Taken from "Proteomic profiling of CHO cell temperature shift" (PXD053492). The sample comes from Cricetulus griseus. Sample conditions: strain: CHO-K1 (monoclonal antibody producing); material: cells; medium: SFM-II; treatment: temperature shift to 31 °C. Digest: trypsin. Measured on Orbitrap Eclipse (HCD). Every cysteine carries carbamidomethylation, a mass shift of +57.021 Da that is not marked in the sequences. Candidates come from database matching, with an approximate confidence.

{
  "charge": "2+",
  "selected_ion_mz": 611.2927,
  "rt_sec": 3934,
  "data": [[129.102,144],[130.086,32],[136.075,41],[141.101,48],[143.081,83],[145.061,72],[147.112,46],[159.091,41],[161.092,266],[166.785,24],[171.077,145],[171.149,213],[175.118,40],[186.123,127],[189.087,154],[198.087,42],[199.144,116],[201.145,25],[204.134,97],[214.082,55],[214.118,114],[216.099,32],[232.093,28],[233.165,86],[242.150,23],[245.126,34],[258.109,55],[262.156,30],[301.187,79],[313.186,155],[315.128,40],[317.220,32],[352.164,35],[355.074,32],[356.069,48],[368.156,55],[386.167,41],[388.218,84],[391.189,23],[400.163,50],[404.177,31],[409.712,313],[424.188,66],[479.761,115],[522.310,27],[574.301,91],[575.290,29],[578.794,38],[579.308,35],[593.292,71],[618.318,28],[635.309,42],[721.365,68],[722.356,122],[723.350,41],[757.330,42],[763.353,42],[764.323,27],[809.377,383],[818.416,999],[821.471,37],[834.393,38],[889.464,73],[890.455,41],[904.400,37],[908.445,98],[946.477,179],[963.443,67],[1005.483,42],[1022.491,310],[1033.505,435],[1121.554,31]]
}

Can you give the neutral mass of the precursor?
1220.571 Da [(m/z − 1.00728) × 2].

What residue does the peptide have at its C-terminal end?
It is lysine (K).

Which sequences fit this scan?
TSSGAPFWSGPK
Match confidence: confident, 99%

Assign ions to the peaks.
129.102,y1-H2O
130.086,y1-NH3
145.061,internal-SG
147.112,y1
159.091,imm W
161.092,a2
171.077,b2-H2O
189.087,b2
198.087,internal-SGA-H2O
214.082,internal-SSG-H2O
216.099,internal-SGA
232.093,internal-SSG
245.126,internal-PF
258.109,b3-H2O
301.187,y3
315.128,b4-H2O
386.167,b5-H2O
388.218,y4
404.177,b5
409.712,y7^2
574.301,y5
721.365,y6
818.416,y7
889.464,y8
946.477,y9
1033.505,y10

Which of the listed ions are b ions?
b2 and b5.

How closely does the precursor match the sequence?
The computed m/z is 611.2986; the error is therefore -9.6 ppm.